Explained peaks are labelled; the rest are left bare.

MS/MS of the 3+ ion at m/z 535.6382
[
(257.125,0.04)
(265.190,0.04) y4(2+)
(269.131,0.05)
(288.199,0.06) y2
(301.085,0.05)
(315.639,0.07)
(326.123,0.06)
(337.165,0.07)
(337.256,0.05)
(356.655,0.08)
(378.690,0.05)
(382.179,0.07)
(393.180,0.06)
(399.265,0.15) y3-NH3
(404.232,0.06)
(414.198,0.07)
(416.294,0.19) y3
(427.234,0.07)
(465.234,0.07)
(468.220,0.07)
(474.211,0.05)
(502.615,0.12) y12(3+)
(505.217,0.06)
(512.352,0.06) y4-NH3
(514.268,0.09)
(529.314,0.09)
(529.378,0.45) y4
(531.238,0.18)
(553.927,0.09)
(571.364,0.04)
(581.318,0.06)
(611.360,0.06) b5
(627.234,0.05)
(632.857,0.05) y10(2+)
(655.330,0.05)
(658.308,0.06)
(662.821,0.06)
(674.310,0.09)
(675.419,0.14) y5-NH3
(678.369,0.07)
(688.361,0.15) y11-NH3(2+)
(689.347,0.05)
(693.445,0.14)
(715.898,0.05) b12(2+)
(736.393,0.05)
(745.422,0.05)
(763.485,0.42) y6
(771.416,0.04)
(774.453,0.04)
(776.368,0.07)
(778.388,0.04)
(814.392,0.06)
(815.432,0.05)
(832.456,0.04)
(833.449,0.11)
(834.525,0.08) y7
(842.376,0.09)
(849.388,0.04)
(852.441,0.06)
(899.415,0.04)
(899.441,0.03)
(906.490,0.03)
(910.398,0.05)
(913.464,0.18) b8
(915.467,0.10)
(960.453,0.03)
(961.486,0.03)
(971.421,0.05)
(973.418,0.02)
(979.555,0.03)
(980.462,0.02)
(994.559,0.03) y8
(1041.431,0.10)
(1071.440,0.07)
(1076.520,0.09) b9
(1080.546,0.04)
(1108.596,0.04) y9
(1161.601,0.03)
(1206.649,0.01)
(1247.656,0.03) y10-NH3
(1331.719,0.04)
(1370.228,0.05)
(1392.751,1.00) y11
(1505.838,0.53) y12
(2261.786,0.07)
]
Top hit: VLQRNC[+57.0215]AAYLKLR (about even, 50%); alternatively VIQRNC[+57.0215]AAYLKLR (about even, 50%)

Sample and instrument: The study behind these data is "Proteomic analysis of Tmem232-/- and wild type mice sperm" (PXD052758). The sample derives from Mus musculus. Digestion of the proteins employed trypsin. Source instrument: timsTOF Pro. The software merged each recognised isotope cluster into one peak at charge 1.